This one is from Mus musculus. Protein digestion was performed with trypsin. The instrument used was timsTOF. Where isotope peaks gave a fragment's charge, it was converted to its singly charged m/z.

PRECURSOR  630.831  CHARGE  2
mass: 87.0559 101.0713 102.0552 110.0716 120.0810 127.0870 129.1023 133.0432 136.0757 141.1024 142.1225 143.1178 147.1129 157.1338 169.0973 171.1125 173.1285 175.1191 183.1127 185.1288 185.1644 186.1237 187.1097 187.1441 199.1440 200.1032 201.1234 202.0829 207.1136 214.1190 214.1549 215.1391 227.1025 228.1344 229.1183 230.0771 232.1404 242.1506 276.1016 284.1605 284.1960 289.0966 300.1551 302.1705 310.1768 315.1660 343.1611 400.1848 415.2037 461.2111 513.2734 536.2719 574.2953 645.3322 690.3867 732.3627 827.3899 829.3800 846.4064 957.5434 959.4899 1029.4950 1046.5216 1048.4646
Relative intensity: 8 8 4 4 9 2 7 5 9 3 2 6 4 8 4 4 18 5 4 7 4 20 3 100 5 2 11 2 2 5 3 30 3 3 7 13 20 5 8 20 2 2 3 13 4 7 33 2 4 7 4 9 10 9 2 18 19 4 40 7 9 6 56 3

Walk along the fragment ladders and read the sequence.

Charge 2+ and m/z 630.831 put the neutral mass of the precursor at 1259.647 Da.

Take water plus a proton (19.018) as the start and read the y series from the C-terminus:
y1 175.1191: +156.1013 = R
y2 232.1404: +57.0213 = G
y4 461.2111: +229.0707 = possibly D + N
y5 574.2953: +113.0842 = L/I
y6 645.3322: +71.0369 = A
y7 732.3627: +87.0305 = S
y8 846.4064: +114.0437 = N
y9 959.4899: +113.0835 = L/I
y10 1046.5216: +87.0317 = S
From the end of the y ladder to the whole peptide (MH+): 214.13 = possibly L/I + T

Reading the b ions from the N-terminus, with a proton (1.007) as the start:
b2 215.1391: +214.1318 = possibly L/I + T
b3 302.1705: +87.0314 = S

That gives (214.1318 Da)SLNSAL(229.0707 Da)GR; these steps do not settle the rest. L is written for L/I.

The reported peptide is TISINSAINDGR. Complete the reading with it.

- TI: calculated 214.132, observed 214.1318
- ND: calculated 229.070, observed 229.0707
The whole peptide comes to 1259.647 Da, against 1259.647 measured.

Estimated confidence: 99%
Interpreted peaks:
y(1): 175.1191
y(2): 232.1404
y(4): 461.2111
y(5): 574.2953
y(6): 645.3322
y(7): 732.3627
y(8): 846.4064
y(9): 959.4899
y(10): 1046.5216
b(2): 215.1391
b(3): 302.1705
y(8)-NH3: 829.3800
y(10)-NH3: 1029.4950
b(3)-H2O: 284.1605
a(2): 187.1441
internal-AI-CO: 157.1338
internal-IS-CO: 173.1285
internal-IS-H2O: 183.1127
internal-AI: 185.1288
internal-IS: 201.1234
internal-NS: 202.0829
internal-IN: 228.1344
internal-ND: 230.0771
internal-SIN: 315.1660
internal-IND: 343.1611
internal-INDG: 400.1848
imm. N: 87.0559